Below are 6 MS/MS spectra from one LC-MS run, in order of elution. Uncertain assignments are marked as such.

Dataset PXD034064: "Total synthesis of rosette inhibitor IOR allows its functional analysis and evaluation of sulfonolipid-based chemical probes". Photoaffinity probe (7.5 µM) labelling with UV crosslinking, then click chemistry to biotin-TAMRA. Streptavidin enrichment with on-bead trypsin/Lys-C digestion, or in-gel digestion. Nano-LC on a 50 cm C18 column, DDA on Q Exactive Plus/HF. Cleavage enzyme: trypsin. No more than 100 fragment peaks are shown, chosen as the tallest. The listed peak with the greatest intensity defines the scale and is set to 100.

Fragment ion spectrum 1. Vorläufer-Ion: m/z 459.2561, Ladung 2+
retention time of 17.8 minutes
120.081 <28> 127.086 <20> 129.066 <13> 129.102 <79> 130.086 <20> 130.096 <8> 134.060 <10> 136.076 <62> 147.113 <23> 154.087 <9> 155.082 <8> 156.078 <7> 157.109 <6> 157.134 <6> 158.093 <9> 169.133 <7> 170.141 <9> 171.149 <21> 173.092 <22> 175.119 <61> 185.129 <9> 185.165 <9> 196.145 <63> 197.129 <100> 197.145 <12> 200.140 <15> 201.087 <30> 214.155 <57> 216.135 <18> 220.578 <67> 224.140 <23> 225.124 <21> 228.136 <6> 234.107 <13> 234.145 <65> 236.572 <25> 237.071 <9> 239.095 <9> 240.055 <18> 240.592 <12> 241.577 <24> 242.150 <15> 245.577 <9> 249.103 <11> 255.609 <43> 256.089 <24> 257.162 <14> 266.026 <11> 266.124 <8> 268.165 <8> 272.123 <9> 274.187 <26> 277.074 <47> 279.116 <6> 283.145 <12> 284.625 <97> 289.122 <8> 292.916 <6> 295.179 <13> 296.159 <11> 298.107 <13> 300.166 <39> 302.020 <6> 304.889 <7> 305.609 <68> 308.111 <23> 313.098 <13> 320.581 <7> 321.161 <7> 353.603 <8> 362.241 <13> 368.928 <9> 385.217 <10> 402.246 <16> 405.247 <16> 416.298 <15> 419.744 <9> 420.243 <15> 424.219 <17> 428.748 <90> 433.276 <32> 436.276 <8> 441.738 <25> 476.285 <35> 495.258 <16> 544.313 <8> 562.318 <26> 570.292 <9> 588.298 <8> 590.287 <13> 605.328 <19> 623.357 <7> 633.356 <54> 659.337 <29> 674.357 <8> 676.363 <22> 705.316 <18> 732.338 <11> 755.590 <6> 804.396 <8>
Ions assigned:
- y1-H2O, 129.102
- y1-NH3, 130.086
- y1, 147.113
- a2, 214.155
- y2-H2O, 216.135
- b2-H2O, 224.140
- b2-NH3, 225.124
- y2, 234.145
- b2, 242.150
- b3-H2O, 295.179
- b3-NH3, 296.159
- y3, 405.247
- b4-H2O, 424.219
- y4, 476.285
- b5-H2O, 495.258
- y5-NH3, 588.298
- y5, 605.328
- y6-NH3, 659.337
- y6, 676.363
Proposed sequence: QLAEAK[Carbamyl]SK
Confidence in the match: 0.90
Next best: none found
PTMs: carbamylation on K6 | Molecular formula: C38H68N12O14 | Cleavages seen: 6 of 7

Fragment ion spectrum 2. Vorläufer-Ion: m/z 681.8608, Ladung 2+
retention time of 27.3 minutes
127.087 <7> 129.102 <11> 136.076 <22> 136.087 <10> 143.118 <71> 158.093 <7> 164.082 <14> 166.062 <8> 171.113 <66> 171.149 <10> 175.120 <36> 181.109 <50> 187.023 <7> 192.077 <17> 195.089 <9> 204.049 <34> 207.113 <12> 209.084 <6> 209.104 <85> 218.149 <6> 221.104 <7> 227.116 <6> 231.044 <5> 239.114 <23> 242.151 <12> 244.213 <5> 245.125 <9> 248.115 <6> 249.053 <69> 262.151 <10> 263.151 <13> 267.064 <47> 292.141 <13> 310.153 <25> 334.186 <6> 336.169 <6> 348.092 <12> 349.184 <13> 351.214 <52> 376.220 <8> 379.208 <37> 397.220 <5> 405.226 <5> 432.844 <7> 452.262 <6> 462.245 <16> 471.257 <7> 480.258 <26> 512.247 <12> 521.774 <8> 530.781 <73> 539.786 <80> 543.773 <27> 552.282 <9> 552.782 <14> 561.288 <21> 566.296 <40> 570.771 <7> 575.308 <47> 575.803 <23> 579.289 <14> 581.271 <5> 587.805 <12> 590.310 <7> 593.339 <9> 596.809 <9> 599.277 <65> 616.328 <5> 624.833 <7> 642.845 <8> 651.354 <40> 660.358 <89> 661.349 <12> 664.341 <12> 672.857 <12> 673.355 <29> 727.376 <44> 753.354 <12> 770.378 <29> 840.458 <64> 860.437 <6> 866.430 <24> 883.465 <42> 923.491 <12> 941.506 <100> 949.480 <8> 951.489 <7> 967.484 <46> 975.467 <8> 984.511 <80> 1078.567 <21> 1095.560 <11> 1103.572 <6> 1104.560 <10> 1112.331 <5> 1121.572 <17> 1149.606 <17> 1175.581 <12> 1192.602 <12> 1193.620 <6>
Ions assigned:
- imm(Y), 136.076
- a2, 143.118
- y1-NH3, 158.093
- b2, 171.113
- y1, 175.120
- b3, 242.151
- y2-NH3, 245.125
- y2, 262.151
- int(AHT-H2O), 292.141
- int(AHT), 310.153
- y3, 349.184
- a4, 351.214
- b4, 379.208
- a5, 452.262
- b5-H2O, 462.245
- b5, 480.258
- y4, 512.247
- y9-H2O++, 552.282
- y9-NH3++, 552.782
- y9++, 561.288
- y5-H2O, 581.271
- y10-H2O++, 587.805
- b6, 593.339
- y10++, 596.809
- y5, 599.277
- parent-H2O++, 672.857
- parent-NH3++, 673.355
- y6-NH3, 753.354
- y6, 770.378
- y7-NH3, 866.430
- y7, 883.465
- y8-NH3, 967.484
- y8, 984.511
- y9-H2O, 1103.572
- y9, 1121.572
- y10-NH3, 1175.581
- y10, 1192.602
Proposed sequence: AVAHTLK[Carbamyl]SYSSR
Confidence in the match: 0.90
Next best: none found
PTMs: carbamylation on K7 | Molecular formula: C58H95N19O19 | Cleavages seen: 10 of 11

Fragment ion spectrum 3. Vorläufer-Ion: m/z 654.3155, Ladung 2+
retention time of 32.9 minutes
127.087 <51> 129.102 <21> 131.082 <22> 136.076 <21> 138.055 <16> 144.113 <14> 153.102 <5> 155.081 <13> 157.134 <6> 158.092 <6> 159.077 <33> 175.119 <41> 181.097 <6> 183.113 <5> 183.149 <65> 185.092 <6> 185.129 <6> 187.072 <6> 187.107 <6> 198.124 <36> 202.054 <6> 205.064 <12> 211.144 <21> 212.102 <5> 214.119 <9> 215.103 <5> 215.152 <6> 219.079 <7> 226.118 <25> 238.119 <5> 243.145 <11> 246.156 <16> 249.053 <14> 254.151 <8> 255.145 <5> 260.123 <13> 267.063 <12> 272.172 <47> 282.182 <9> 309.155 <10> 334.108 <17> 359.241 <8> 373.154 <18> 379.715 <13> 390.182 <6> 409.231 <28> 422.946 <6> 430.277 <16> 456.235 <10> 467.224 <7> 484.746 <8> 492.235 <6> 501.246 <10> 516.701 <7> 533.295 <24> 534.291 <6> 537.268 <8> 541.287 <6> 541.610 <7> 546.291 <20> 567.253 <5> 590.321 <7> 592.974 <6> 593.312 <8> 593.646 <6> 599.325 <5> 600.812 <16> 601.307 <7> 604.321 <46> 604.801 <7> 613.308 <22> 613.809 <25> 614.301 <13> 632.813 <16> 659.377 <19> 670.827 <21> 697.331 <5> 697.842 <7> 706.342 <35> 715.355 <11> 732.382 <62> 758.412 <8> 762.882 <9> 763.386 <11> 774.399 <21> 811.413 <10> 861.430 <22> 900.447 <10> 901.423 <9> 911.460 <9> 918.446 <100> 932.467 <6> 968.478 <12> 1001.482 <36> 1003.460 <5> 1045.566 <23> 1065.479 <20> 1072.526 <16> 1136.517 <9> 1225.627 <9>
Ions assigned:
- a1, 144.113
- y1-NH3, 158.092
- y1, 175.119
- a2, 215.152
- b2-NH3, 226.118
- b2, 243.145
- y2, 246.156
- int(M[+15.9949]GE), 334.108
- y3, 359.241
- b3-NH3, 373.154
- b3, 390.182
- y4, 430.277
- b11++, 567.253
- y6, 604.321
- y7-NH3, 715.355
- y7, 732.382
- y8, 861.430
- y9-NH3, 901.423
- y9, 918.446
- y10-CH4SO, 1001.482
- y10, 1065.479
- y11-CH4SO, 1072.526
- y11, 1136.517
Proposed sequence: K[+43.0058]AM[+15.9949]GEQACALAR
Confidence in the match: 0.30
Next best: [+43.0058]-KAM[+15.9949]GEQACALAR 0.10
Localization is not certain.

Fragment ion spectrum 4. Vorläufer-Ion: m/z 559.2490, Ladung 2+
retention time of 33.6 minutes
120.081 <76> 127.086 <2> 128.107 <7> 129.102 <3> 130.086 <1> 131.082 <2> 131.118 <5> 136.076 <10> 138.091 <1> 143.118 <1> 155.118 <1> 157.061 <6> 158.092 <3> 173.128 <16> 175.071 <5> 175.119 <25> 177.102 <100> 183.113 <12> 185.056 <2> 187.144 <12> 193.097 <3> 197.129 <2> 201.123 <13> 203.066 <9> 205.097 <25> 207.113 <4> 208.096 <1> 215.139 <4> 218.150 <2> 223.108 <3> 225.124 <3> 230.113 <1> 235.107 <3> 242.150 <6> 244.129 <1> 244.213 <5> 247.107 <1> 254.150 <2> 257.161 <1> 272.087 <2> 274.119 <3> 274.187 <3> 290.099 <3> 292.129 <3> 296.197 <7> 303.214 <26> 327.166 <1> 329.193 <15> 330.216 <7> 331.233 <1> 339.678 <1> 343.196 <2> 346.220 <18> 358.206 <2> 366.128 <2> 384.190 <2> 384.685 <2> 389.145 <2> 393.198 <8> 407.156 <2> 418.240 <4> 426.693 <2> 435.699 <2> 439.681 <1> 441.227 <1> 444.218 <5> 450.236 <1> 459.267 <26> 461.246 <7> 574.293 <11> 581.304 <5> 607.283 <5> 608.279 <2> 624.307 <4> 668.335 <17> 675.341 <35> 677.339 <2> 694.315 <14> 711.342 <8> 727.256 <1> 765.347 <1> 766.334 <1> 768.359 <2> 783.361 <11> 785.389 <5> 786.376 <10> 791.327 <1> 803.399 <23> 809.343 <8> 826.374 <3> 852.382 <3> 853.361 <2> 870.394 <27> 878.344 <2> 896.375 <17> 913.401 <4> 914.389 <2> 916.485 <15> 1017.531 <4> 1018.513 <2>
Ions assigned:
- imm(F), 120.081
- imm(Y), 136.076
- y1-NH3, 158.092
- int(SD-CO), 175.071
- y1, 175.119
- a2, 177.102
- int(SD-H2O), 185.056
- int(SD), 203.066
- b2, 205.097
- int(FS-CO), 207.113
- int(FS), 235.107
- int(SDS-H2O), 272.087
- b3-H2O, 274.119
- int(SDS), 290.099
- b3, 292.129
- y2-NH3, 329.193
- y2, 346.220
- int(DSY), 366.128
- b4-H2O, 389.145
- b4, 407.156
- y3-NH3, 444.218
- y3, 461.246
- y4-NH3, 607.283
- y4, 624.307
- y5-NH3, 694.315
- y5, 711.342
- y6-NH3, 809.343
- y6, 826.374
- y7-NH3, 896.375
- y7, 913.401
Proposed sequence: GFSDSYDK[Carbamyl]R
Confidence in the match: 0.90
Next best: none found
PTMs: carbamylation on K8 | Molecular formula: C47H68N14O18 | Cleavages seen: 7 of 8

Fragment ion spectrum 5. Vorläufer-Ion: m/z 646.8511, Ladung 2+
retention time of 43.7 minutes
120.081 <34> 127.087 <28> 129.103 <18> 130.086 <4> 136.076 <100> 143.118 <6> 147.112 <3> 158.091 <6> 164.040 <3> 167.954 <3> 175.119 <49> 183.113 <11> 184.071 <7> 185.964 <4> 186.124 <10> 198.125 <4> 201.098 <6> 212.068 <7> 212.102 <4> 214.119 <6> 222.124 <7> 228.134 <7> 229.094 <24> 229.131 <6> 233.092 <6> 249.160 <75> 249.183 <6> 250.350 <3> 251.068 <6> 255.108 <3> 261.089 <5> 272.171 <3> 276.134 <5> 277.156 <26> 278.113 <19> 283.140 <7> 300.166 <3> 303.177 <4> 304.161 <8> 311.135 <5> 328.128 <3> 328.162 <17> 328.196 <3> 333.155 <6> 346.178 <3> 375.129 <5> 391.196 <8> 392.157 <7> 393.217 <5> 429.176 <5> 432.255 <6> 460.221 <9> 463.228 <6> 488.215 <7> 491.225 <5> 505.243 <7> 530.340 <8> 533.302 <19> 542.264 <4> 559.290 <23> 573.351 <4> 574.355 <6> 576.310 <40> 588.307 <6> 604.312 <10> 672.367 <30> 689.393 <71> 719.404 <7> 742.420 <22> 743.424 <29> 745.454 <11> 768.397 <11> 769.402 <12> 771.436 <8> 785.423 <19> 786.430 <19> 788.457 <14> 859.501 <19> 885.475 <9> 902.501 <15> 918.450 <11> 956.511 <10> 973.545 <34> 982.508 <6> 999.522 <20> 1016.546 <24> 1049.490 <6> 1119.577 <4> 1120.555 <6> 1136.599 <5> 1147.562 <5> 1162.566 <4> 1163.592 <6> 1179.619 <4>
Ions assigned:
- imm(Y), 136.076
- y1-NH3, 158.091
- y1, 175.119
- int(NV-CO), 186.124
- int(NN-CO), 201.098
- int(NV), 214.119
- int(NN), 229.094
- a2, 249.160
- b2, 277.156
- int(YN), 278.113
- y2, 304.161
- int(NNV), 328.162
- b3, 391.196
- int(YNN), 392.157
- b4-NH3, 488.215
- int(YNNV), 491.225
- b4, 505.243
- y4-NH3, 559.290
- y4, 576.310
- b5, 604.312
- y5-NH3, 672.367
- y5, 689.393
- y6-NH3, 771.436
- y6, 788.457
- y7-NH3, 885.475
- y7, 902.501
- y8-NH3, 999.522
- y8, 1016.546
- y9-NH3, 1162.566
- y9, 1179.619
Proposed sequence: IYNNVITK[Carbamyl]ER
Confidence in the match: 0.75
Next best: none found

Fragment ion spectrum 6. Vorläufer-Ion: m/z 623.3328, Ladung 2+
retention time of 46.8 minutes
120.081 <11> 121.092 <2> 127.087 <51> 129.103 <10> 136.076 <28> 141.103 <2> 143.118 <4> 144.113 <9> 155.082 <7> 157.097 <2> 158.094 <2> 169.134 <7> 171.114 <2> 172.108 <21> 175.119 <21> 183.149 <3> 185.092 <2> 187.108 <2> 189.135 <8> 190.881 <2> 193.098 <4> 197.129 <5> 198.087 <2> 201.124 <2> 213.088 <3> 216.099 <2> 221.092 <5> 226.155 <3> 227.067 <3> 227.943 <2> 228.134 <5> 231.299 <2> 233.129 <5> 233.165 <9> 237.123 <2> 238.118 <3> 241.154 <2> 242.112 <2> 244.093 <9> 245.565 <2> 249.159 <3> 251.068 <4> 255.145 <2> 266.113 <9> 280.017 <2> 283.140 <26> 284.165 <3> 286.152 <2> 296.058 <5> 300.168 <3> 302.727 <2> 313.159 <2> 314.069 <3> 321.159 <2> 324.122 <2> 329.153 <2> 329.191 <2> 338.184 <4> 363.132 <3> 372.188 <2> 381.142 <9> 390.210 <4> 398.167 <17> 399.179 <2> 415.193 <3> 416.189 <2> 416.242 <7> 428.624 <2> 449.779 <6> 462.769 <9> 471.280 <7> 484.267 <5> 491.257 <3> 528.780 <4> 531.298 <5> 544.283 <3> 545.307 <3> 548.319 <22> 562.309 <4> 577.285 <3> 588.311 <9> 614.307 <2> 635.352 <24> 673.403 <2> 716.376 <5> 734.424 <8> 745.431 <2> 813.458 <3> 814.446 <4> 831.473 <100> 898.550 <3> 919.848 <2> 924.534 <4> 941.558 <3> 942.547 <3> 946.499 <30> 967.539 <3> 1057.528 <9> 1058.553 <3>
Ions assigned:
- imm(Y), 136.076
- a1, 144.113
- int(SP-CO), 157.097
- y1-NH3, 158.094
- int(PV-CO), 169.134
- y1, 175.119
- int(SP), 185.092
- int(VS), 187.108
- int(PV), 197.129
- int(DP), 213.088
- int(QD-CO), 216.099
- int(QD), 244.093
- b2-NH3, 283.140
- b2, 300.168
- y2-NH3, 321.159
- y2, 338.184
- b3-NH3, 398.167
- b3, 415.193
- y7++, 416.242
- y9-H2O++, 528.780
- y4-NH3, 531.298
- y4, 548.319
- y5, 635.352
- y6, 734.424
- y7-H2O, 813.458
- y7-NH3, 814.446
- y7, 831.473
- y8, 946.499
- y9-NH3, 1057.528
Proposed sequence: K[Carbamyl]QDPVSPLYR
Confidence in the match: 0.65
Next best: [Carbamyl]-KQDPVSPLYR 0.25
Localization is not certain.